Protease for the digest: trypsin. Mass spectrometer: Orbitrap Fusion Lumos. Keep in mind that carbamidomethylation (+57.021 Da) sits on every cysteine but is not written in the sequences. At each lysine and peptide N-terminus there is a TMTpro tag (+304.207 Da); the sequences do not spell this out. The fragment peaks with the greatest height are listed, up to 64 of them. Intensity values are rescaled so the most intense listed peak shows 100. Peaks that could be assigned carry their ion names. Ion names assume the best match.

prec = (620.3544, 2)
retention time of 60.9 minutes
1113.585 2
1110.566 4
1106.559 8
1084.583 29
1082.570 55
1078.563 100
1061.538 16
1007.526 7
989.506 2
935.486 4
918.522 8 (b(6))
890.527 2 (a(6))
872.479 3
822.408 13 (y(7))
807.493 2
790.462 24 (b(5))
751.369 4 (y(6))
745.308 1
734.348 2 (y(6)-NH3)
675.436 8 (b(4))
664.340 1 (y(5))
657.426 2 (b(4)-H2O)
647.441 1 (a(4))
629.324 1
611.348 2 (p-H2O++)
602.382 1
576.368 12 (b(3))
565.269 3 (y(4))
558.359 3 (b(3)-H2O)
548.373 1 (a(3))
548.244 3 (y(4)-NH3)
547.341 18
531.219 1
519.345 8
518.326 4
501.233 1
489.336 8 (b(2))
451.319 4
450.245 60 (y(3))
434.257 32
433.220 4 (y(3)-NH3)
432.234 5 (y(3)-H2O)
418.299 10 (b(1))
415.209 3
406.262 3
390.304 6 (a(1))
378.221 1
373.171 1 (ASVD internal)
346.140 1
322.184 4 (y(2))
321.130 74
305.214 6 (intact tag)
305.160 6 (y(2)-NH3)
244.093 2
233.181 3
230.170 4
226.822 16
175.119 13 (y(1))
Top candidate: LASVDQFR (high)
Theoretical neutral mass: 1238.6944 Da | Precursor mass error: -0.1 ppm | Matched intensity: 34% | Precursor neutral mass: 1238.694 Da